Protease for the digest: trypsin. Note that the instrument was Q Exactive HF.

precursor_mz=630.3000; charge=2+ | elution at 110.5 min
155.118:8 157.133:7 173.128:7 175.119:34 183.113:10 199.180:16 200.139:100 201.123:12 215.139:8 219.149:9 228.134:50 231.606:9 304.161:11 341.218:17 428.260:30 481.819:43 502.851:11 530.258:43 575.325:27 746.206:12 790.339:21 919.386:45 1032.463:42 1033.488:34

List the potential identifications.
NLLEMEPEER, probability 99%

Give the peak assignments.
200.139 -> a2; 228.134 -> b2; 919.386 -> y7; 530.258 -> y4; 1032.463 -> y8; 175.119 -> y1; 790.339 -> y6; 341.218 -> b3; 304.161 -> y2

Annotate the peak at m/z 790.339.
At m/z 790.339: y6, corresponding to the last 6 residues (MEPEER), charge 1+.